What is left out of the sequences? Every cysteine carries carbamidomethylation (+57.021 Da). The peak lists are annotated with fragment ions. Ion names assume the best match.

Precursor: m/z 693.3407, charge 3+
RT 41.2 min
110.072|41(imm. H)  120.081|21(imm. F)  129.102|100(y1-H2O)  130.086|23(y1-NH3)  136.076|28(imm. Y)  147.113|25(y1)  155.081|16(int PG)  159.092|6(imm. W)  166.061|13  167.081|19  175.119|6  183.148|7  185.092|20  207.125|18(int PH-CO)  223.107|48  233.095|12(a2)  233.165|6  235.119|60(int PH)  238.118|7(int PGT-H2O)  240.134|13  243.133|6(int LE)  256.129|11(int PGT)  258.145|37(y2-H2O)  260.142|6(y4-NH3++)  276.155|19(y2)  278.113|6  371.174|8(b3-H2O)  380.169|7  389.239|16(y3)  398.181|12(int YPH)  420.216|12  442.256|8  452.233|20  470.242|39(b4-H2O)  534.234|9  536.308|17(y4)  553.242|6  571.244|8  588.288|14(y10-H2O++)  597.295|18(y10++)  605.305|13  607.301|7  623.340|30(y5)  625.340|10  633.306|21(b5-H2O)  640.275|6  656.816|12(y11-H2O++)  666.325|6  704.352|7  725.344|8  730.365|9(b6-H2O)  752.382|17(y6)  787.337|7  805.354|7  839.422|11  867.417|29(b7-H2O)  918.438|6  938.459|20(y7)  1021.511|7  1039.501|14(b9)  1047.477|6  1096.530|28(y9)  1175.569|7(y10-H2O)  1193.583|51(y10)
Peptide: (ac)-M(ox)AKVYPHPGTWESFLEK
Probability correct: 99%
Modifications: acetylation on the N-terminus and oxidation on M1; Precursor error: +1.1 ppm; Bonds covered: 10 of 16; From protein: Sulfotransferase 1A2 (SULT1A2, P50226); Location: 145-161; Organism: Homo sapiens; Stretches of unproven order: M1-H7

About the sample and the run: The biological material was derived from Homo sapiens. The technique used to fragment the peptides was HCD.